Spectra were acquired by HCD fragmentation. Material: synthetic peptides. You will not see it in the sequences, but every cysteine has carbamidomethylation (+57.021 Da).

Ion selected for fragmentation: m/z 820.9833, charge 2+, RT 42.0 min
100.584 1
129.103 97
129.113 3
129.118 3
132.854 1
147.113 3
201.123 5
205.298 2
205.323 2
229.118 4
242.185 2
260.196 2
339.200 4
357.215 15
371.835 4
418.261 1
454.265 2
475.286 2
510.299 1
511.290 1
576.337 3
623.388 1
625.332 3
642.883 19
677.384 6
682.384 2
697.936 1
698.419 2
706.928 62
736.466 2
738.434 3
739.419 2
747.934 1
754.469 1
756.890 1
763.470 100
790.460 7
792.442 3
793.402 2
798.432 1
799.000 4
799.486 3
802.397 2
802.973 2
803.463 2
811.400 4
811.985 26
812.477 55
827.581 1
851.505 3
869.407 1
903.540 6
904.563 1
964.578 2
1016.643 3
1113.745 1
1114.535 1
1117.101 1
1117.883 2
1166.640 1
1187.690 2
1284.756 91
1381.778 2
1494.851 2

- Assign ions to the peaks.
  763.470 (y15(2+)) | 129.103 (y1-H2O) | 1284.756 (y13) | 706.928 (y14(2+)) | 812.477 (p-NH3(2+)) | 811.985 (p-H2O(2+)) | 642.883 (y13(2+)) | 357.215 (b3) | 790.460 (y8) | 677.384 (y7) | 903.540 (y9) | 201.123 (a2) | 339.200 (b3-H2O) | 229.118 (b2) | 147.113 (y1) | 1016.643 (y10) | 851.505 (b8) | 576.337 (y6) | 625.332 (b6) | 475.286 (y5) | 242.185 (y2-H2O) | 964.578 (b9) | 739.419 (b15-NH3(2+)) | 260.196 (y2) | 1187.690 (y12) | 454.265 (b4) | 698.419 (y14-NH3(2+)) | 1494.851 (b15) | 1381.778 (b14) | 682.384 (b14-H2O(2+)) | 697.936 (y14-H2O(2+)) | 754.469 (y15-H2O(2+)) | 747.934 (b15(2+)) | 511.290 (b5) | 418.261 (y4)

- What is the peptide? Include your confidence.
  DIKPGNLLLTTGGTLK
ID confidence: 99%

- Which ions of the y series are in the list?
  y1, y2, y4, y5, y6, y7, y8, y9, y10, y12, y13, y14 and y15.